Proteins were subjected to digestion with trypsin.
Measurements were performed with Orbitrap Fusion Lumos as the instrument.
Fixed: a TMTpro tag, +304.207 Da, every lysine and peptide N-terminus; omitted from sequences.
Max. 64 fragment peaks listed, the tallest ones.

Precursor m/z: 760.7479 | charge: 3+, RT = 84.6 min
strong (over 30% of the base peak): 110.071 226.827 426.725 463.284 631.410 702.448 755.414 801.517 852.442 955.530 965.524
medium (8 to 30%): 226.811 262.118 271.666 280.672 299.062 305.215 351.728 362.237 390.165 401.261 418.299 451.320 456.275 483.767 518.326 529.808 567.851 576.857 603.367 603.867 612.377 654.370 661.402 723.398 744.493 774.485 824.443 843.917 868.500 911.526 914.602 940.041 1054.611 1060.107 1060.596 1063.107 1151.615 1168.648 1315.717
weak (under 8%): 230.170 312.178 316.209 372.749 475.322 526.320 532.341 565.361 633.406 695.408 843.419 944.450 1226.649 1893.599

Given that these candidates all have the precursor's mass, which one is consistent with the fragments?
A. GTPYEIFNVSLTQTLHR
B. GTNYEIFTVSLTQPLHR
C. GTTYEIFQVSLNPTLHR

Option A: GTPYEIFNVSLTQTLHR.

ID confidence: 99%
Fragment ions:
312.178: y2
654.370: y5
755.414: y6
868.500: y7
955.530: y8
1054.611: y9
1168.648: y10
1315.717: y11
362.237: b1
463.284: b2
723.398: b4
852.442: b5
965.524: b6
1226.649: b8
1151.615: y10-NH3
532.341: a3
695.408: a4
824.443: a5
390.165: int(PYE)
110.071: imm(H)
305.215: cleaved tag